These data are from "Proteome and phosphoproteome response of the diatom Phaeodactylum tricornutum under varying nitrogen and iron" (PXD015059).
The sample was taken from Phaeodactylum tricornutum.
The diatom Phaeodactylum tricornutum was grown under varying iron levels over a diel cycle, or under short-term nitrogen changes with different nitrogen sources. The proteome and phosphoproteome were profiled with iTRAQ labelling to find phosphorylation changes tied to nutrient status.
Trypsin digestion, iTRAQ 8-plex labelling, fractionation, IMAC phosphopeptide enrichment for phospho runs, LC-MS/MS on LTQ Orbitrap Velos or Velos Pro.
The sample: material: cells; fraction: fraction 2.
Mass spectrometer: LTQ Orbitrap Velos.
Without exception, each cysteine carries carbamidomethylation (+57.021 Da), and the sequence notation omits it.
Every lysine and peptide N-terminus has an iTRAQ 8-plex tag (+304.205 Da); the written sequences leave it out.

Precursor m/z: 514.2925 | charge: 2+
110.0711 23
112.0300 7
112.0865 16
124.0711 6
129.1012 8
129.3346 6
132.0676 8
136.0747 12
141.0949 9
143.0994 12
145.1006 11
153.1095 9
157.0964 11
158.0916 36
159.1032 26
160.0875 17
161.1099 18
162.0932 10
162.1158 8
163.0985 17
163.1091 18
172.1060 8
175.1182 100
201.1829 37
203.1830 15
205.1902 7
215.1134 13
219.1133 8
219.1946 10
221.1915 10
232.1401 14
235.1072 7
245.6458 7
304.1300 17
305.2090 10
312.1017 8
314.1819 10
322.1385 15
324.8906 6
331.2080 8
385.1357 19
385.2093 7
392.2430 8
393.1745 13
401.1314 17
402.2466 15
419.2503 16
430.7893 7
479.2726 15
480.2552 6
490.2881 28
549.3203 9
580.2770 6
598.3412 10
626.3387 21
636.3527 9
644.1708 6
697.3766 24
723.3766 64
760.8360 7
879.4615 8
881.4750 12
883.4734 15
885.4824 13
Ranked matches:
1. SSFAVGR (very strong, 99%)
Modified residues: only the fixed ones; Elemental formula: C38[13C]7H74N13[15N]O13; Bond coverage: 6 of 6; Precursor neutral mass: 1026.570 Da; Stretches of unproven order: none
Fragment matches:
175.1182 → y(1)+
158.0916 → y(1)-NH3+
697.3766 → b(4)+
626.3387 → b(3)+
112.0865 → imm(R-NH3)
402.2466 → y(4)+
479.2726 → b(2)+
232.1401 → y(2)+
215.1134 → y(2)-NH3+
305.2090 → whole tag
598.3412 → a(3)+
314.1819 → y(3)-NH3+
549.3203 → y(5)+
636.3527 → y(6)+
331.2080 → y(3)+
392.2430 → b(1)+
385.2093 → y(4)-NH3+